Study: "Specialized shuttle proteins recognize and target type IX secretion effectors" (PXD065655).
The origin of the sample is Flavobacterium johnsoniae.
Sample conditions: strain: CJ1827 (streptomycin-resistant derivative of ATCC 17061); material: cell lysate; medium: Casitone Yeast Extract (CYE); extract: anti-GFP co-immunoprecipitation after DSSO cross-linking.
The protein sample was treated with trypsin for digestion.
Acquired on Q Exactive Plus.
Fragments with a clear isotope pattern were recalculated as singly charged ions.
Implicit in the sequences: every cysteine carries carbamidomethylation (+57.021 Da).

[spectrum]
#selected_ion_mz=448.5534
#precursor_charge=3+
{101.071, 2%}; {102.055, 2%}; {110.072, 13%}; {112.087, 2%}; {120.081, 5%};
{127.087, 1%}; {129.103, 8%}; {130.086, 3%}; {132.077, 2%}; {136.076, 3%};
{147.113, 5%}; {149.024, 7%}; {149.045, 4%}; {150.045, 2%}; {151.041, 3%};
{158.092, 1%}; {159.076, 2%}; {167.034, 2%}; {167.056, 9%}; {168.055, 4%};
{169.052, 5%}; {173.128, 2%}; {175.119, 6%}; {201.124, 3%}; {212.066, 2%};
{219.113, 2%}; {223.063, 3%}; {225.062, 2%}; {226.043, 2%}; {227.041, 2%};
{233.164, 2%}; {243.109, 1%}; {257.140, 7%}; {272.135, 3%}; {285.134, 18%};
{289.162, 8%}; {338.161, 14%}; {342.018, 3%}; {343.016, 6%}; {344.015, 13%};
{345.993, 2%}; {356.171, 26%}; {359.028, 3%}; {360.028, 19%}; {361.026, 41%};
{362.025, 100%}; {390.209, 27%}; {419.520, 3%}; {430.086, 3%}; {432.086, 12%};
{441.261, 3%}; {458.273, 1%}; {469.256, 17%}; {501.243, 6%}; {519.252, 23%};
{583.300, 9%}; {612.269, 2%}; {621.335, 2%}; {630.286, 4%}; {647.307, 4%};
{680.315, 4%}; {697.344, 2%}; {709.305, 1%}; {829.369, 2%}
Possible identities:
1. HFALNNQETNR (99%)
Formula: C56H86N20O19
Calculated mass: 1342.6378 Da
Precursor mass error: +0.4 ppm
Explained intensity: 41%
Cleavages seen: 9 of 10
Precursor neutral mass: 1342.638 Da
Matched peaks: 175.119 y1 | 289.162 y2 | 390.209 y3 | 519.252 y4 | 647.307 y5 | 285.134 b2 | 356.171 b3 | 469.256 b4 | 583.300 b5 | 697.344 b6 | 158.092 y1-17 | 272.135 y2-17 | 501.243 y4-18 | 630.286 y5-17 | 338.161 b3-18 | 680.315 b6-17 | 257.140 a2 | 441.261 a4 | 101.071 immonium Q | 102.055 immonium E | 110.072 immonium H | 112.087 immonium R-17 | 120.081 immonium F